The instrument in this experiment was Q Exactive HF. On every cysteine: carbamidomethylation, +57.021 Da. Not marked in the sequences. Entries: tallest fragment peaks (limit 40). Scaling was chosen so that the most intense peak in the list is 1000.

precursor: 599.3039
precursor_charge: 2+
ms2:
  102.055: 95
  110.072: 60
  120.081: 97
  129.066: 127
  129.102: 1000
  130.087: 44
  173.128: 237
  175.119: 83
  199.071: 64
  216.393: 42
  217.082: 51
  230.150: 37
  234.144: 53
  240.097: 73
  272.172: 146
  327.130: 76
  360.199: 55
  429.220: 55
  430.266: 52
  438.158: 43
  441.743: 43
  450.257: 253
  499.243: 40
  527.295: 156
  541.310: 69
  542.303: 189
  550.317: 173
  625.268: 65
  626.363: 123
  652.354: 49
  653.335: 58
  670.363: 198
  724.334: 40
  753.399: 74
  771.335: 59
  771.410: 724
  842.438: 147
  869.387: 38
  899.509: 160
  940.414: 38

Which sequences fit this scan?
SLKTQLS[+79.9663]QGR
Certainty: secure, 99%

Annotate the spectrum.
175.119 -> y_1 +R, 360.199 -> y_3 +QG, 869.387 -> y_7, 499.243 -> y_8²⁺ +K, 430.266 -> b_4, 429.220 -> y_4-H3PO4, 542.303 -> y_5-H3PO4, 670.363 -> y_6-H3PO4, 771.410 -> y_7-H3PO4, 899.509 -> y_8-H3PO4, 450.257 -> y_8-H3PO4²⁺, 173.128 -> a_2, 550.317 -> prec-H3PO4²⁺, 230.150 -> internal KT

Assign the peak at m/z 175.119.
m/z 175.119, ion y_1, the last residue (R), charge 1+.